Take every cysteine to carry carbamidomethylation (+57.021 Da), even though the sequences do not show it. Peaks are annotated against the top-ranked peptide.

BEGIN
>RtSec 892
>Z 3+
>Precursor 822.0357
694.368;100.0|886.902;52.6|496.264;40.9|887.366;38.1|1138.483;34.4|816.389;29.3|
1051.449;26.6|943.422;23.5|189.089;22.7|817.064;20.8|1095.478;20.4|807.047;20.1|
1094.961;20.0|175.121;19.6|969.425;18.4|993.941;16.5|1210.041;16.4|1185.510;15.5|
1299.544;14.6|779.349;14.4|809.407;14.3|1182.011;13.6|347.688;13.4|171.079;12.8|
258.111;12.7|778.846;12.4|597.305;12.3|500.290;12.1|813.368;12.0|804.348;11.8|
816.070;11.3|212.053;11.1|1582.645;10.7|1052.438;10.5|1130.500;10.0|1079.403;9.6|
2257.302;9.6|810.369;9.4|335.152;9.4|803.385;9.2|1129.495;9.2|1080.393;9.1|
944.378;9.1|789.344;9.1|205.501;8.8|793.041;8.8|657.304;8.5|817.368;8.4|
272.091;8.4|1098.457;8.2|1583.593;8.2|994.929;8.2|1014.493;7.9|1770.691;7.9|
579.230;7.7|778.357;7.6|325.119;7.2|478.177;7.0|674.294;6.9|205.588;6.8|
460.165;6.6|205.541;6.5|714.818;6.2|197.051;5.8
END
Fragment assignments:
ion	m/z
y1 +R	175.121
y4 +PSH	496.264
y5 +T	597.305
y6 +P	694.368
y6++	347.688
y8 +CD	969.425
y9 +E	1098.457
y10 +S	1185.510
y11 +N	1299.544
y13++ +EK	778.846
y16++ +LSE	943.422
y17++ +T	993.941
y18++ +D	1051.449
y19++ +S	1094.961
y20++ +S	1138.483
y21++ +S	1182.011
b2 +TS	189.089
b5 +SSD	478.177
b6 +T	579.230
b8 +LS	779.349
b16	1770.691
y20-H2O++	1129.495
b2-H2O	171.079
b3-H2O	258.111
b5-H2O	460.165
b7-H2O	674.294
Peptide candidates: {"TSSSDTLSEEKNSECDPTPSHR": "very strong, 99%"}
Mods: only the fixed ones; Theoretical neutral mass: 2463.0456 Da; Precursor mass error: +16.1 ppm; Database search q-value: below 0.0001; Protein's organism: Homo sapiens; Residues the ladder does not order: L7-S8, E10-K11, C15-D16, P19-H21

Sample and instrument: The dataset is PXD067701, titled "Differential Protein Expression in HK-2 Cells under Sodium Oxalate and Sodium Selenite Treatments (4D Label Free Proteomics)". The origin of the sample is Homo sapiens. The sample: strain: HK-2; material: cells. The peptides come from proteins digested with trypsin. Which instrument and fragmentation? Q Exactive and HCD.